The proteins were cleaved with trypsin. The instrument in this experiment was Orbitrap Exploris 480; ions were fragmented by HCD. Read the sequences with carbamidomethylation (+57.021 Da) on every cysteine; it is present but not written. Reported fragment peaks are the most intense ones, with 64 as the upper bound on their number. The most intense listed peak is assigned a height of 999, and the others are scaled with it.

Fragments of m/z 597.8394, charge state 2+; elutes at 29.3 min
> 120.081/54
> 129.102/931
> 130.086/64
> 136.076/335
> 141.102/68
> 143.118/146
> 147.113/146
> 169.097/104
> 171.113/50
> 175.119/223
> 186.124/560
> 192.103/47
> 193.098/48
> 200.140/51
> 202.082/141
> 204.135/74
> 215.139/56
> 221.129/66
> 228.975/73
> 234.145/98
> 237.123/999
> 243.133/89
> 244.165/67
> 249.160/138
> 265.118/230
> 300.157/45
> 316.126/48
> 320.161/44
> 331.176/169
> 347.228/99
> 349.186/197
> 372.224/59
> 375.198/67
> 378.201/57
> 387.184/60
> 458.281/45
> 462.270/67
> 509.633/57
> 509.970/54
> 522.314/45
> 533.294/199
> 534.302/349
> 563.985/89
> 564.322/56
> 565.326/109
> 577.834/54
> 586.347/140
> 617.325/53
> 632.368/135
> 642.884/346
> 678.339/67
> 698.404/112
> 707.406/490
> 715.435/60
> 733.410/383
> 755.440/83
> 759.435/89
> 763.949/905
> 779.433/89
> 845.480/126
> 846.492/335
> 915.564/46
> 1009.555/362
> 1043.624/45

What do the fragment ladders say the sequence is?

The precursor ion at m/z 597.8394 carries charge 2+, so its neutral mass is 1193.664 Da.

Stepping through the y ions from the C-terminus, beginning from water plus a proton (19.018):
y1 147.113: +128.095 = K
y2 234.145: +87.032 = S
y3 347.228: +113.083 = L/I
y ion 533.294: +186.066 = possibly W, or A + D, or E + G
y ion 632.368: +99.074 = V
y ion 733.410: +101.042 = T
y ion 846.492: +113.082 = L/I
y ion 1009.555: +163.063 = Y
Subtracting the last y ion from MH+: 185.12 = possibly G + K

b series read N-terminus first; origin at a proton (1.007):
b2 186.124: +185.117 = possibly G + K
b3 349.186: +163.062 = Y
b4 462.270: +113.084 = L/I

Combined: (185.117 Da)YLTV(186.066 Da)LSK. These steps give only the mass of each gap. Mass does not tell L from I, so L stands for either.

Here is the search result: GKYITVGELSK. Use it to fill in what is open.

185.117 = GK (calculated 185.116)
186.066 = GE (calculated 186.064)
The peptide's calculated mass is 1193.666 Da.

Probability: 0.99
Matched peaks: 129.102: y1-H2O, 130.086: y1-NH3, 136.076: Imm-Y, 147.113: y1, 169.097: b2-NH3, 186.124: b2, 234.145: y2, 300.157: int GEL, 331.176: b3-H2O, 347.228: y3, 349.186: b3, 378.201: int YIT, 462.270: b4, 533.294: y5, 632.368: y6, 733.410: y7, 846.492: y8, 1009.555: y9